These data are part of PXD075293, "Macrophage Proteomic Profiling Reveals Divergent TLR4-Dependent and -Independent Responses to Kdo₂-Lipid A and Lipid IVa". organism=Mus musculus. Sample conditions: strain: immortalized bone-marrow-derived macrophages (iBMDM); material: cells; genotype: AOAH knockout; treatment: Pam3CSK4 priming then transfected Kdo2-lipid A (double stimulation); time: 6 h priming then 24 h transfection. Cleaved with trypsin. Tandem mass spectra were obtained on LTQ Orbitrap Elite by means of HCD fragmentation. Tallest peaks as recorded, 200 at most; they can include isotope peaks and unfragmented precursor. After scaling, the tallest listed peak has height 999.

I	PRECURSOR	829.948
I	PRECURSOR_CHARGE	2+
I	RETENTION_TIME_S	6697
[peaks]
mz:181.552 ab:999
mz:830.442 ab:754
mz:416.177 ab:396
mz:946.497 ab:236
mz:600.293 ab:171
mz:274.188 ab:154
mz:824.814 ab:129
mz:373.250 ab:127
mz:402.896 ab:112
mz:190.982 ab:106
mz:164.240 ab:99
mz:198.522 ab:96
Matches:
1. [Acetyl]-ASSAGLALC[Carbamidomethyl]AQTLVVR, probability 90%
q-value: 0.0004 | Protein: tRNA (guanine-N(7)-)-methyltransferase non-catalytic subunit WDR4 (Wdr4, Q9EP82) | Location: 2-17 | Neutral mass: 1657.881 Da | Order not fixed by the main ion series: A1-G5, L6-A7, C9-L13, V15-R16
Explained peaks: 274.188 y2, 373.250 y3, 416.177 b5, 600.293 b7, 946.497 y8